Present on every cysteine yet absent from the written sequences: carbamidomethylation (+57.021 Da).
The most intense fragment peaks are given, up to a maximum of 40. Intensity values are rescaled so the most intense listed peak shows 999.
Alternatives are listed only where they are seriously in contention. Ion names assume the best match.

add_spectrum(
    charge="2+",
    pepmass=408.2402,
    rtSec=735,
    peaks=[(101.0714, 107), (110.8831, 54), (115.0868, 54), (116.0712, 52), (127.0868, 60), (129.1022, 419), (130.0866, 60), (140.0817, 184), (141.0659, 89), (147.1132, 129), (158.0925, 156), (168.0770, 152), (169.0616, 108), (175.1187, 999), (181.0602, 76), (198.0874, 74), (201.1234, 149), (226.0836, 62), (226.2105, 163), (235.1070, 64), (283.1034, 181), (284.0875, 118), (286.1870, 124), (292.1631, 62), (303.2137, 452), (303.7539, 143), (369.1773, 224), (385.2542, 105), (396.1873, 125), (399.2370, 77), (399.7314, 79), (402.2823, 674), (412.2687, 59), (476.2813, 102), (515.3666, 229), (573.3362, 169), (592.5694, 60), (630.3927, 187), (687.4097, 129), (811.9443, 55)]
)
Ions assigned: 175.1187 y1 +R, 303.2137 y2 +K, 402.2823 y3 +V, 515.3666 y4 +I, 630.3927 y5 +D, 687.4097 y6 +G, 286.1870 y2-NH3, 385.2542 y3-NH3, 168.0770 b2-H2O, 169.0616 b2-NH3, 283.1034 b3-H2O, 284.0875 b3-NH3, 396.1873 b4-H2O, 101.0714 a1, 158.0925 a2, 399.2370 precursor-H2O++, 399.7314 precursor-NH3++
Candidate: QGDIVKR
Confidence: 99%
Formula: C34H62N12O11
Backbone bonds with an ion: 6 of 6
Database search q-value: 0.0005
Residues the ladder does not order: none

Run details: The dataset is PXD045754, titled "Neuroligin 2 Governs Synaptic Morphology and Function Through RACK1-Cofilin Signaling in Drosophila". Taxon: Drosophila melanogaster. The study asks how Drosophila Neuroligin 2 (DNlg2) controls F-actin assembly at the neuromuscular junction. Mass spectrometry was used to find DNlg2-interacting proteins. One experiment used GFP-Trap pull-down of EGFP-tagged DNlg2 against a GFP-only control. The other used GST pull-downs of the extracellular and intracellular DNlg2 fragments incubated with adult fly head lysate. The protein sample was treated with trypsin for digestion. MS2 spectra: HCD, acquired on Q Exactive.